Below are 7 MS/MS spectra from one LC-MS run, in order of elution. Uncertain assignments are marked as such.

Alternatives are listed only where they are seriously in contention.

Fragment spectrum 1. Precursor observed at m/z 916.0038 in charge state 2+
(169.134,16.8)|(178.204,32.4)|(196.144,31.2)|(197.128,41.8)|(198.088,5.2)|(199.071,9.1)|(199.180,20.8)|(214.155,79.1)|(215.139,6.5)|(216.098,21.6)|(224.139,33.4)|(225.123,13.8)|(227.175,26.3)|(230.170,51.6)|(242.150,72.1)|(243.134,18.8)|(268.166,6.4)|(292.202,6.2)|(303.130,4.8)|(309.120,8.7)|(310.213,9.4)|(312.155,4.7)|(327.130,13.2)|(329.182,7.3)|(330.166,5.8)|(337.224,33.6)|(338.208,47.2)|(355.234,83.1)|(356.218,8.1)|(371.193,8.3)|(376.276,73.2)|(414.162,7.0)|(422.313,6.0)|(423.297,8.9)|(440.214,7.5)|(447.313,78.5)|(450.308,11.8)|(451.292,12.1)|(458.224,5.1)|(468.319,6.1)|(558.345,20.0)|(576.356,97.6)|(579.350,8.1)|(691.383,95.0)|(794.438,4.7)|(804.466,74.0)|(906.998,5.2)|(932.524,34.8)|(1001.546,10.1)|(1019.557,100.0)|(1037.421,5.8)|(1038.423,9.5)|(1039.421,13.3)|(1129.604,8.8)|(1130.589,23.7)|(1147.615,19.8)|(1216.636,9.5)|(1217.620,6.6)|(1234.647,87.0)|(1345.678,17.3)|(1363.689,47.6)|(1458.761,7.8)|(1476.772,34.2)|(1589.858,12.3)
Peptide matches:
* QLLLESQSQLDEAK[TMT6plex], 0.99
Calculated monoisotopic mass: 1829.9937 Da
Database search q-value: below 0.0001
From protein: Ribosome-binding protein 1 (Rrbp1, Q99PL5)
Taxon: Mus musculus
Precursor neutral mass: 1829.993 Da
Residues whose order the peaks leave open: Q1-L2
Peaks accounted for: 376.276 [y1], 447.313 [y2], 576.356 [y3], 691.383 [y4], 804.466 [y5], 932.524 [y6], 1019.557 [y7], 1147.615 [y8], 1234.647 [y9], 1363.689 [y10], 1476.772 [y11], 1589.858 [y12], 242.150 [b2], 355.234 [b3], 468.319 [b4], 558.345 [y3-H2O], 1001.546 [y7-H2O], 1129.604 [y8-H2O], 1130.589 [y8-NH3], 1216.636 [y9-H2O], 1217.620 [y9-NH3], 1345.678 [y10-H2O], 1458.761 [y11-H2O], 224.139 [b2-H2O], 225.123 [b2-NH3], 337.224 [b3-H2O], 338.208 [b3-NH3], 450.308 [b4-H2O], 451.292 [b4-NH3], 579.350 [b5-H2O], 794.438 [b7-H2O], 214.155 [a2], 906.998 [precursor-H2O^2], 198.088 [internal SQ-H2O], 199.180 [internal LL-CO], 215.139 [internal LE-CO], 216.098 [internal SQ], 227.175 [internal LL], 243.134 [internal LE], 303.130 [internal SQS], 312.155 [internal LES-H2O], 329.182 [internal SQL], 330.166 [internal LES], 356.218 [internal LLE], 458.224 [internal LESQ], 230.170 [tag ion]

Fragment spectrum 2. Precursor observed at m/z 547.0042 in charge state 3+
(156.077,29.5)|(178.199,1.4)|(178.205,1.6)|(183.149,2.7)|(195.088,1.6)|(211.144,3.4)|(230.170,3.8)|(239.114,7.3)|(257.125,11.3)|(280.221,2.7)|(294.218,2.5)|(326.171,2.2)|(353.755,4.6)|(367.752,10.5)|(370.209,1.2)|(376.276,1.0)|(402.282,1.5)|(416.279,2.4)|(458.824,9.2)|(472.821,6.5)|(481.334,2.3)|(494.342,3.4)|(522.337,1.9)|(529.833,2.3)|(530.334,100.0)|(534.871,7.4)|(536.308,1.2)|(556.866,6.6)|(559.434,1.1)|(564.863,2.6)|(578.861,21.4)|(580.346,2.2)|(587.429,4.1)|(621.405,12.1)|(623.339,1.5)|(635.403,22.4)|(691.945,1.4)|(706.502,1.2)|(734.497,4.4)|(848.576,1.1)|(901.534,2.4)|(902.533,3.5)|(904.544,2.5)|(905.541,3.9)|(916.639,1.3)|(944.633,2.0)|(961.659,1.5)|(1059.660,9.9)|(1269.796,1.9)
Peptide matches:
* [TMT6plex]-K[TMT6plex]FPLDPLITH, 0.99
Calculated monoisotopic mass: 1637.9911 Da
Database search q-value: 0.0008
From protein: Alcohol dehydrogenase 1 (Adh1, P00329)
Taxon: Mus musculus
Precursor neutral mass: 1637.991 Da
Specificity: one end was not made by the enzyme
Residues whose order the peaks leave open: none
Peaks accounted for: 156.077 [y1], 257.125 [y2], 370.209 [y3], 580.346 [y5], 587.429 [b1], 294.218 [b1^2], 734.497 [b2], 367.752 [b2^2], 416.279 [b3^2], 944.633 [b4], 472.821 [b4^2], 1059.660 [b5], 530.334 [b5^2], 578.861 [b6^2], 1269.796 [b7], 635.403 [b7^2], 691.945 [b8^2], 239.114 [y2-H2O], 559.434 [a1], 706.502 [a2], 916.639 [a4], 183.149 [internal PL-CO], 211.144 [internal PL], 326.171 [internal PLD], 536.308 [internal PLDPL], 230.170 [tag ion]

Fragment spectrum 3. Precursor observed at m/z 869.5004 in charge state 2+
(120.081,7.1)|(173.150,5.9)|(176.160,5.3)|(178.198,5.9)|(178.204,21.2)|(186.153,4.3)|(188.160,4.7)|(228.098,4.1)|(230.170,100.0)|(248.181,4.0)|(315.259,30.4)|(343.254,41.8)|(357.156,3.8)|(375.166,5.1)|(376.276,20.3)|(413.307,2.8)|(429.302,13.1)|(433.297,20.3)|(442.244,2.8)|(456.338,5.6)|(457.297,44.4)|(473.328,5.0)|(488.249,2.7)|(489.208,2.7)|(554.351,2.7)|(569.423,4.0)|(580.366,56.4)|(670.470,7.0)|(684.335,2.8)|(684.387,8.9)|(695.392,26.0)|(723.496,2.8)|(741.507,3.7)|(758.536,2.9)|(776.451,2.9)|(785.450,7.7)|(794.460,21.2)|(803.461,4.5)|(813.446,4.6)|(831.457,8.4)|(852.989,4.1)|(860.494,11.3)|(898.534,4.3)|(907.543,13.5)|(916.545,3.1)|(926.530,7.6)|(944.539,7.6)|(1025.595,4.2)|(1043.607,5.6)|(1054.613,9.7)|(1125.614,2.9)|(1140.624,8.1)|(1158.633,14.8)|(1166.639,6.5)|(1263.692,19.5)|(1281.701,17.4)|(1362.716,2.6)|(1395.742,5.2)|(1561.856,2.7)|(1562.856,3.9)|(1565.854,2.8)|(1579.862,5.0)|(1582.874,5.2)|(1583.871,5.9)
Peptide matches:
* [TMT6plex]-LNP[Oxidation]NFLVDFGK[TMT6plex], 0.55
* anything else, 0.45
Precursor neutral mass: 1736.986 Da
Peaks accounted for: 376.276 [y1], 433.297 [y2], 580.366 [y3], 695.392 [y4], 794.460 [y5], 907.543 [y6], 1054.613 [y7], 1281.701 [y9], 1395.742 [y10], 343.254 [b1], 457.297 [b2], 684.387 [b4], 831.457 [b5], 944.539 [b6], 1043.607 [b7], 1158.633 [b8], 1362.716 [b10], 776.451 [y5-H2O], 1263.692 [y9-H2O], 813.446 [b5-H2O], 926.530 [b6-H2O], 1025.595 [b7-H2O], 1140.624 [b8-H2O], 315.259 [a1], 429.302 [a2], 803.461 [a5], 916.545 [a6], 860.494 [precursor-H2O^2], 228.098 [internal NP[Oxidation]], 375.166 [internal P[Oxidation]NF], 488.249 [internal P[Oxidation]NFL], 489.208 [internal NP[Oxidation]NF], 120.081 [F immonium], 230.170 [tag ion]

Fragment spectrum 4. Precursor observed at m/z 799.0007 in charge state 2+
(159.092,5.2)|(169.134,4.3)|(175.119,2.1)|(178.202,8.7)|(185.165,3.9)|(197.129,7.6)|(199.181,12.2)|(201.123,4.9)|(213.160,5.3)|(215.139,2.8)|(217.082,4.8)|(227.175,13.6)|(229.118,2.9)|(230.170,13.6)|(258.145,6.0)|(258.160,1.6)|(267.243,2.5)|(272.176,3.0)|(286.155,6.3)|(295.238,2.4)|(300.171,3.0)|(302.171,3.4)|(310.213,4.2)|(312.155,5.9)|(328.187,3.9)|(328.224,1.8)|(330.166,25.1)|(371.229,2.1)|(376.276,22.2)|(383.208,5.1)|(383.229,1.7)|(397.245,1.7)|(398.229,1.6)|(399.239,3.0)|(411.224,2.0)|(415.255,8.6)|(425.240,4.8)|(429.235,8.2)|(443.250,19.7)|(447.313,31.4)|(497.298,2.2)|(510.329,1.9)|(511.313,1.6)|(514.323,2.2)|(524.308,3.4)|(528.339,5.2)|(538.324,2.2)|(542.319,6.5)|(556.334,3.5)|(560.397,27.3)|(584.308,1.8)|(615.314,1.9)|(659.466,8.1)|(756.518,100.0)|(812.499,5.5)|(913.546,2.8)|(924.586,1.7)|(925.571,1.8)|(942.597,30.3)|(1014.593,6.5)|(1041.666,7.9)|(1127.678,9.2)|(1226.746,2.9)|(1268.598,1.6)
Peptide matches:
* ILTDIVWPVIAK[TMT6plex], 0.99
Calculated monoisotopic mass: 1595.9854 Da
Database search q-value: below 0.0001
From protein: Bifunctional coenzyme A synthase (Coasy, Q9DBL7)
Taxon: Mus musculus
Precursor neutral mass: 1595.987 Da
Residues whose order the peaks leave open: none
Peaks accounted for: 376.276 [y1], 447.313 [y2], 560.397 [y3], 659.466 [y4], 756.518 [y5], 942.597 [y6], 1041.666 [y7], 227.175 [b2], 328.224 [b3], 443.250 [b4], 556.334 [b5], 925.571 [y6-NH3], 310.213 [b3-H2O], 425.240 [b4-H2O], 538.324 [b5-H2O], 199.181 [a2], 415.255 [a4], 528.339 [a5], 169.134 [internal PV-CO], 185.165 [internal IV-CO], 197.129 [internal PV], 201.123 [internal DI-CO], 213.160 [internal IV], 215.139 [internal LT], 217.082 [internal TD], 229.118 [internal DI], 258.160 [internal VW-CO], 286.155 [internal VW], 312.155 [internal LTD-H2O], 328.187 [internal DIV], 330.166 [internal LTD], 383.208 [internal VWP], 399.239 [internal IVW], 429.235 [internal TDIV], 159.092 [W immonium], 230.170 [tag ion]

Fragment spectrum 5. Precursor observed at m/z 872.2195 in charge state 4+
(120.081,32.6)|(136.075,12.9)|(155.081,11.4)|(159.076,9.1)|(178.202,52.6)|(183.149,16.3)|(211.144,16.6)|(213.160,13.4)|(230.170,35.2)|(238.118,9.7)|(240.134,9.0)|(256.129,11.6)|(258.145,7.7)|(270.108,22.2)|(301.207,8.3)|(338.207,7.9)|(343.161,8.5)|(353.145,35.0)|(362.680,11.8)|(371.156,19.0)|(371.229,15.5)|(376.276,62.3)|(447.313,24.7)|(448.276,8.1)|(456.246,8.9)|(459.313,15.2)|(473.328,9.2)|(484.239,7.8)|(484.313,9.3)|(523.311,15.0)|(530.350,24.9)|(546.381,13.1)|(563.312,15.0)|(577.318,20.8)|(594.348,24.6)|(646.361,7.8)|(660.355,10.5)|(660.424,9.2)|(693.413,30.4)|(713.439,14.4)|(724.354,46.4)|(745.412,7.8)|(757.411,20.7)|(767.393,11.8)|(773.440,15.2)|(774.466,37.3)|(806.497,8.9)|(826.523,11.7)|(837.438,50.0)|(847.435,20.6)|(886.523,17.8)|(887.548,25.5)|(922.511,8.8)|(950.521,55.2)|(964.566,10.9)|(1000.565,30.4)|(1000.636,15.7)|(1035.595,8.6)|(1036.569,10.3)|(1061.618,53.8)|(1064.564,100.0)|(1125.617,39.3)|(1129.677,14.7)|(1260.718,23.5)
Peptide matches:
* [TMT6plex]-SELSSNFEQVILGLM[Oxidation]TPTVLYDVQELRR at M+3, 0.45
* anything else, 0.55
Precursor neutral mass: 3484.849 Da (M+3 peak)
Peaks accounted for: 646.361 [b4], 847.435 [b6], 120.081 [F immonium], 136.075 [Y immonium], 230.170 [tag ion]

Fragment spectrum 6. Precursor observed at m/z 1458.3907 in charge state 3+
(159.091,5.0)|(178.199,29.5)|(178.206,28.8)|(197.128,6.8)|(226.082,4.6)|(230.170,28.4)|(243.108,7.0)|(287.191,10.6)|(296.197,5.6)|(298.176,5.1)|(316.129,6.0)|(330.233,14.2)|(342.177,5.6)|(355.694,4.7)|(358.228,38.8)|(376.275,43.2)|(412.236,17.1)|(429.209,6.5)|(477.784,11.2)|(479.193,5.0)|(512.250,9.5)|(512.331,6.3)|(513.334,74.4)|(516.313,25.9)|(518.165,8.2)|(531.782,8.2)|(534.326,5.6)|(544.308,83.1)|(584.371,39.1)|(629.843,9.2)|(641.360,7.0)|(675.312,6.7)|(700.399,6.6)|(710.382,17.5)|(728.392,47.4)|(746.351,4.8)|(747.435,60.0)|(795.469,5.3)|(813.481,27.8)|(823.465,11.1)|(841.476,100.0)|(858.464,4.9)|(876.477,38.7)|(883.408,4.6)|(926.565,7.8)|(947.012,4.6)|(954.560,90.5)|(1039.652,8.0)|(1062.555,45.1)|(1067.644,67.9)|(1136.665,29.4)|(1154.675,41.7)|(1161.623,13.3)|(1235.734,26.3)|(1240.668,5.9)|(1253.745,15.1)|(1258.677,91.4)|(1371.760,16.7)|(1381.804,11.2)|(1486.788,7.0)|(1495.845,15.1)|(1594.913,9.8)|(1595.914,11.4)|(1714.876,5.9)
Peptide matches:
* [TMT6plex]-GAWPSILLSVQNVIDC[Carbamidomethyl]GNAGSC[Carbamidomethyl]EGGNDLPVWEYAHK[TMT6plex] at M+1, 0.98
Calculated monoisotopic mass: 4371.1458 Da
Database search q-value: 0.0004
From protein: Cathepsin Z (Ctsz, Q9WUU7)
Taxon: Mus musculus
Precursor neutral mass: 4372.150 Da (M+1 peak)
Residues whose order the peaks leave open: I14-E23, G24-N26
Peaks accounted for: 376.275 [y1], 513.334 [y2], 584.371 [y3], 747.435 [y4], 876.477 [y5], 1062.555 [y6], 531.782 [y6^2], 1161.623 [y7], 1258.677 [y8], 629.843 [y8^2], 1371.760 [y9], 1486.788 [y10], 1714.876 [y13], 287.191 [b1], 358.228 [b2], 544.308 [b3], 641.360 [b4], 728.392 [b5], 841.476 [b6], 954.560 [b7], 1067.644 [b8], 1154.675 [b9], 1253.745 [b10], 1381.804 [b11], 1495.845 [b12], 1594.913 [b13], 858.464 [y5-H2O], 1240.668 [y8-H2O], 710.382 [b5-H2O], 823.465 [b6-H2O], 1136.665 [b9-H2O], 1235.734 [b10-H2O], 330.233 [a2], 516.313 [a3], 700.399 [a5], 813.481 [a6], 926.565 [a7], 1039.652 [a8], 197.128 [internal PV], 243.108 [internal QN], 298.176 [internal PSI], 316.129 [internal WE], 342.177 [internal VQN], 429.209 [internal SVQN], 479.193 [internal WEY], 512.250 [internal PVWE], 675.312 [internal PVWEY], 746.351 [internal PVWEYA], 159.091 [W immonium], 230.170 [tag ion], 1595.914 [b13+i]

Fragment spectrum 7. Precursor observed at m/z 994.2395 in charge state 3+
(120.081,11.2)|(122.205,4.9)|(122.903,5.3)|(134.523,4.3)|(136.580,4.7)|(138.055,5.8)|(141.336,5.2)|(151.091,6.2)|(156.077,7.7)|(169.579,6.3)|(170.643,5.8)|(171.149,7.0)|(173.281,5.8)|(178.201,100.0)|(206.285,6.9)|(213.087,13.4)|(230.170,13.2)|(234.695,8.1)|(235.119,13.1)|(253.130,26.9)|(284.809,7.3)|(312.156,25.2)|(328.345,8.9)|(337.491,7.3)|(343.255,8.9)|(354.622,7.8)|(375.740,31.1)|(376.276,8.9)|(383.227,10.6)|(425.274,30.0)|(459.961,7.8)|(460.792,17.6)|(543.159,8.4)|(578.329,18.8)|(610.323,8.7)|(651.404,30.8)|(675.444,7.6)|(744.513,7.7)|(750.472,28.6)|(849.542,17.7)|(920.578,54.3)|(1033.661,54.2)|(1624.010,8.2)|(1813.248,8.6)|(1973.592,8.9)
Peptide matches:
* [TMT6plex]-LPPNVVAIPDVVQAATGADILVFVVPH, 0.90
Calculated monoisotopic mass: 2979.7000 Da
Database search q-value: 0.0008
From protein: Glycerol-3-phosphate dehydrogenase [NAD(+)], cytoplasmic (Gpd1, P13707)
Taxon: Mus musculus
Precursor neutral mass: 2979.697 Da
Specificity: one end was not made by the enzyme
Residues whose order the peaks leave open: P2-N4, P9-V25
Peaks accounted for: 156.077 [y1], 253.130 [y2], 343.255 [b1], 651.404 [b4], 750.472 [b5], 849.542 [b6], 920.578 [b7], 1033.661 [b8], 235.119 [y2-H2O], 312.156 [internal PDV], 578.329 [internal PPNVVA], 610.323 [internal PDVVQA], 120.081 [F immonium], 230.170 [tag ion]

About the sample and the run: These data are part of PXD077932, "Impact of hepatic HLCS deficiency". The sample was taken from Mus musculus. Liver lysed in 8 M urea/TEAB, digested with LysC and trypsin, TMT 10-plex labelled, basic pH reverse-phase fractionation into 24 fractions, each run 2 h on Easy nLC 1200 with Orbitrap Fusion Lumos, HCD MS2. Conditions of this sample: run type: fraction series; material: liver; genotype: Hlcs floxed; time: 24 h fasted; tmt mix: eGFP-injected control and iCre-injected Hlcs liver knockout; fraction: 12. The protein sample was treated with trypsin for digestion. Acquired on Orbitrap Fusion Lumos with HCD.